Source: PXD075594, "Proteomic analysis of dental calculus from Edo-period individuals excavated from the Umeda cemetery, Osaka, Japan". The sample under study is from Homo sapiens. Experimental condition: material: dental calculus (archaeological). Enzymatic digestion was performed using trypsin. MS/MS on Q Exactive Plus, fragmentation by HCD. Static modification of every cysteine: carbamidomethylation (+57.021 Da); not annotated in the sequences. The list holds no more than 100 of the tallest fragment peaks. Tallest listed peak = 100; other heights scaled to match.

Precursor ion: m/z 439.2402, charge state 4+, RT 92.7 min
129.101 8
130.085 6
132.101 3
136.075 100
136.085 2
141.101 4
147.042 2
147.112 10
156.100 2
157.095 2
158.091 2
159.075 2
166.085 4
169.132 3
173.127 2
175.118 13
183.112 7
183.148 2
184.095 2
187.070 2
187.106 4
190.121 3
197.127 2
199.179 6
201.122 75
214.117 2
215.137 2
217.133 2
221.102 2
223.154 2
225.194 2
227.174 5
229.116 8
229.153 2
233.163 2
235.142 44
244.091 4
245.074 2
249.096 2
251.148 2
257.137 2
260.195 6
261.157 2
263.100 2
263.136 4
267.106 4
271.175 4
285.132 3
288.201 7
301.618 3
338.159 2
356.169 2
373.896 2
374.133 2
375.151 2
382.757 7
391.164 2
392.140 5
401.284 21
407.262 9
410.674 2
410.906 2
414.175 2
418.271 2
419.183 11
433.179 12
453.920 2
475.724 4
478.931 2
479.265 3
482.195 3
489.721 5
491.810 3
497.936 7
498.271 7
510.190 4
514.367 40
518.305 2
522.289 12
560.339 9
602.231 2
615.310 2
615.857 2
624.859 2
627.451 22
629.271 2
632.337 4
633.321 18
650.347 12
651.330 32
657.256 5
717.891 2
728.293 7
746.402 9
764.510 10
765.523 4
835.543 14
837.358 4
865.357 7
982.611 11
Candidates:
1) YVGGQ(+0.98)EHFAHLLILR (strong, 95%)
PTMs: deamidation on Q5
Formula: C82H124N22O21
Calculated monoisotopic mass: 1752.9311 Da
Matched intensity: 53%
Organism: Homo sapiens
Observed mass: 1752.932 Da
Stretches of unproven order: Y1-V2, G4-Q5
Peak assignments: 129.101 (int. VG-CO) | 136.075 (imm Y) | 157.095 (int. VG) | 158.091 (y(1)-NH3) | 159.075 (int. GQ(+0.98)-CO) | 175.118 (y(1)) | 187.070 (int. GQ(+0.98)) | 199.179 (int. LL-CO) | 214.117 (int. VGG) | 223.154 (int. HL-CO) | 227.174 (int. LL) | 235.142 (a(2)) | 244.091 (int. GGQ(+0.98)) | 249.096 (int. EH-H2O) | 251.148 (int. HL) | 257.137 (int. HF-CO) | 263.136 (b(2)) | 267.106 (int. EH) | 271.175 (y(2)-NH3) | 285.132 (int. HF) | 288.201 (y(2)) | 356.169 (int. HFA) | 373.896 (y(9) 3+) | 382.757 (y(6) 2+) | 401.284 (y(3)) | 414.175 (int. EHF) | 478.931 (y(12) 3+) | 479.265 (y(12) 3+ isotope) | 491.810 (y(8) 2+) | 497.936 (y(13) 3+) | 498.271 (y(13) 3+ isotope) | 514.367 (y(4)) | 560.339 (y(9) 2+) | 615.857 (y(10)-H2O 2+) | 624.859 (y(10) 2+) | 627.451 (y(5)) | 717.891 (y(12) 2+) | 746.402 (y(13) 2+) | 764.510 (y(6)) | 835.543 (y(7)) | 982.611 (y(8))